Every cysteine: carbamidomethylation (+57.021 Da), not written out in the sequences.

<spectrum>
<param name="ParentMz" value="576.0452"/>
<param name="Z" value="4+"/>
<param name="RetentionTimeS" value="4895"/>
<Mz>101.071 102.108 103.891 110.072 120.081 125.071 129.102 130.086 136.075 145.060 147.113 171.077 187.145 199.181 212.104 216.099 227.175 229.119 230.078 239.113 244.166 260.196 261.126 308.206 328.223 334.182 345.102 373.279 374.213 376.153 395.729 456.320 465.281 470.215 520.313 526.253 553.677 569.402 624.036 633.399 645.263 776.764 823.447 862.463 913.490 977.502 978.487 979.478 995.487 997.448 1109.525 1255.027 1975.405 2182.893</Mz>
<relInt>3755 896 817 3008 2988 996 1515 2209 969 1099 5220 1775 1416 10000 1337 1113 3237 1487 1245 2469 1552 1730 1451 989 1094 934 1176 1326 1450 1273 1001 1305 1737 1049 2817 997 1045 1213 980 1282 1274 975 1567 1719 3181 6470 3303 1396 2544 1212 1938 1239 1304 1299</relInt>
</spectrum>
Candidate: IITHPNFN[Deamidated]GNTLDNDIM[Oxidation]LIK via the M+1 peak
Assignment confidence: 0.80
Lower-ranked matches: IITHPNFNGN[Deamidated]TLDNDIM[Oxidation]LIK via the M+1 peak 0.05
Protein match: Trypsin (P00761)
Precursor neutral mass: 2300.152 Da (M+1 peak)
Labelled peaks for the leading candidate: imm H (110.072); imm F (120.081); y1-H2O (129.102); y1-NH3 (130.086); y1 (147.113); y3++ (187.145); a2 (199.181); PN internal (212.104); NT internal (216.099); b2 (227.175); LD internal (229.119); DN internal (230.078); TH internal (239.113); y2 (260.196); IM[Oxidation] internal (261.126); b3 (328.223); DND internal (345.102); y3 (373.279); IM[Oxidation]L internal (374.213); DIM[Oxidation] internal (376.153); y4-CH4SO (456.320); b4 (465.281); y4 (520.313); y5-CH4SO (569.402); y5 (633.399); PNFN[Deamidated]GN internal (645.263); b7 (823.447); y7 (862.463); y8 (977.502); b9-NH3 (978.487); b9 (995.487); b10 (1109.525)

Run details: Species listed for the study: Physcomitrium patens and Arabidopsis thaliana. The proteins were cleaved with trypsin. Measurements were performed with Q Exactive as the instrument.